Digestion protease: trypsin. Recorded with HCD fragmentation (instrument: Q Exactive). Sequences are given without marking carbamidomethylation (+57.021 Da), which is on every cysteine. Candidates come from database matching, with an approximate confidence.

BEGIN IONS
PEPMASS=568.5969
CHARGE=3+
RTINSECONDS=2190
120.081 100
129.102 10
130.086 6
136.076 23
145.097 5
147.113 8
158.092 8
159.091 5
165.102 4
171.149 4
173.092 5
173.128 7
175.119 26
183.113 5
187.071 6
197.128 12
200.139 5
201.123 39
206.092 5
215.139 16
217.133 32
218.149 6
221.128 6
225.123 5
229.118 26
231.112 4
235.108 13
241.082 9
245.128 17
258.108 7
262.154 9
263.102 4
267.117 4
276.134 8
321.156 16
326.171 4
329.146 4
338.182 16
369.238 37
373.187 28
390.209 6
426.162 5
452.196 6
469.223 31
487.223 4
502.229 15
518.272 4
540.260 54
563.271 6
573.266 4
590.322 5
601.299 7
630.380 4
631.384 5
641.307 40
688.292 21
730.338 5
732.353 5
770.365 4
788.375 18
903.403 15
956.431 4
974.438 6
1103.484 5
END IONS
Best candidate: VEPFQEADFTAMYR [firm]
Modifications: none | Chemical formula: C77H110N18O24S | Theoretical neutral mass: 1702.7661 Da | Bonds covered: 11 of 13 | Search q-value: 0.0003 | Neutral mass: 1702.769 Da | Stretches of unproven order: V1-E2, F4-Q5
Peak identities:
| m/z | ion |
|---|---|
| 120.081 | imm F |
| 540.260 | y(4)+ |
| 641.307 | y(5)+ |
| 201.123 | a(2)+ |
| 217.133 | PF-CO internal |
| 469.223 | y(3)+ |
| 373.187 | PFQ internal |
| 229.118 | b(2)+ |
| 175.119 | y(1)+ |
| 136.076 | imm Y |
| 688.292 | PFQEAD internal |
| 788.375 | y(6)+ |
| 245.128 | PF internal |
| 338.182 | y(2)+ |
| 321.156 | y(5)++ |
| 903.403 | y(7)+ |
| 502.229 | EPFQ internal |
| 235.108 | DF-CO internal |
| 276.134 | FQ internal |
| 158.092 | y(1)-NH3+ |
| 258.108 | QE internal |
| 601.299 | b(5)+ |
| 452.196 | y(3)-NH3+ |
| 974.438 | y(8)+ |
| 187.071 | AD internal |
| 730.338 | b(6)+ |
| 145.097 | TA-CO internal |
| 173.092 | TA internal |
| 1103.484 | y(9)+ |
| 329.146 | QEA internal |
| 263.102 | DF internal |
| 326.171 | b(3)+ |
| 770.365 | y(6)-H2O+ |
| 573.266 | PFQEA internal |
| 956.431 | y(8)-H2O+ |